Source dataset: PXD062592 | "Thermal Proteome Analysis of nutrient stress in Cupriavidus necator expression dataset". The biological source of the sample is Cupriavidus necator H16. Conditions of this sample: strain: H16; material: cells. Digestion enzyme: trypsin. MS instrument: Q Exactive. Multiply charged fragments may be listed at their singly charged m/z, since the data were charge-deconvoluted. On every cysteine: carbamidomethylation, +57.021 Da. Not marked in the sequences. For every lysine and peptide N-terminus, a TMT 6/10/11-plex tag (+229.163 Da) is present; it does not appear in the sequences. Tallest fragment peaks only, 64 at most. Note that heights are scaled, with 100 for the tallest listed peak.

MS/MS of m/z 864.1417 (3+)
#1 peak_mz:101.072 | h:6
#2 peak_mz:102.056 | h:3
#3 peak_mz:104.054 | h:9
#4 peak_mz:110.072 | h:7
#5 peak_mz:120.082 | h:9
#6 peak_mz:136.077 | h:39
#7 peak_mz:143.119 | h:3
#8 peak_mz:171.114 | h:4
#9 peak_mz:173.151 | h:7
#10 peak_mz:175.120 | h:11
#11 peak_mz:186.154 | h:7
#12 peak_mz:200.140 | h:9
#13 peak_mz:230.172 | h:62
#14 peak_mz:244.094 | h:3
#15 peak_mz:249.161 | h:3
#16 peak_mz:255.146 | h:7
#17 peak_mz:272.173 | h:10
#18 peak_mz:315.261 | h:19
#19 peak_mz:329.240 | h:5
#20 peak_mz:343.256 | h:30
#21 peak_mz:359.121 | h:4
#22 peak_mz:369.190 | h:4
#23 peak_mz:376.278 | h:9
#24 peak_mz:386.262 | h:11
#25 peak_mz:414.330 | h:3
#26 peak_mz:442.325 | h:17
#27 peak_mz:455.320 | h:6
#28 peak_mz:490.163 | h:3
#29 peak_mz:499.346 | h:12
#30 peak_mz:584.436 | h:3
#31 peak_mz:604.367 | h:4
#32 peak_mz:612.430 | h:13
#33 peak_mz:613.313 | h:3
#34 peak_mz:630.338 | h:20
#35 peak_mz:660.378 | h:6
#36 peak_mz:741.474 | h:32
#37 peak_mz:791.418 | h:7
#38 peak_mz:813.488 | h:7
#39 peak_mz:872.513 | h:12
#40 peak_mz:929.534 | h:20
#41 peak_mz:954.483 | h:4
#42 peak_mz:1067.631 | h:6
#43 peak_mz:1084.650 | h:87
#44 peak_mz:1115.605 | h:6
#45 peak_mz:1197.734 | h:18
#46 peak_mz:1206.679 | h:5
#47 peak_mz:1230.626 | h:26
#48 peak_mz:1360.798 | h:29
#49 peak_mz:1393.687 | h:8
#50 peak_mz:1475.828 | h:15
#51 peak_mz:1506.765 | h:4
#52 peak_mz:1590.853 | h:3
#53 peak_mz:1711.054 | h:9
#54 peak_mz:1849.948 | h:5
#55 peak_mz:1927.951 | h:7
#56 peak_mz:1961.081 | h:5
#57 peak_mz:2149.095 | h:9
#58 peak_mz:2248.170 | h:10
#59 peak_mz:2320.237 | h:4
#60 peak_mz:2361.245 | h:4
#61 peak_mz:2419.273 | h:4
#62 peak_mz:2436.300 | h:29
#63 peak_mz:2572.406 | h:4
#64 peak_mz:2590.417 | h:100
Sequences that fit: {"IVGLEMGADDYLPKPFNPR": 0.99}
Mass error: +0.1 ppm; Share of listed intensity explained: 82%; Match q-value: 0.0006; From protein: Response regulator, OmpR-family (ompR, Q0KBM3); Residues: 93-111; Measured neutral mass: 2589.403 Da
What each peak is:
  175.120 y1
  272.173 y2
  630.338 y5
  1084.650 y7
  1197.734 y8
  1360.798 y9
  1475.828 y10
  1590.853 y11
  1849.948 y14
  2149.095 y17
  2248.170 y18
  343.256 b1
  442.325 b2
  499.346 b3
  612.430 b4
  741.474 b5
  872.513 b6
  929.534 b7
  1115.605 b9
  1230.626 b10
  1393.687 b11
  1506.765 b12
  1961.081 b14
  255.146 y2-NH3
  369.190 y3-NH3
  613.313 y5-NH3
  1067.631 y7-NH3
  315.261 a1
  414.330 a2
  584.436 a4
  2590.417 prec
  143.119 int. GL-CO
  171.114 int. GL
  244.094 int. GAD
  359.121 int. GADD
  455.320 int. PK
  813.488 int. PKPFN
  102.056 immonium E
  104.054 immonium M
  120.082 immonium F
  136.077 immonium Y
  230.172 whole tag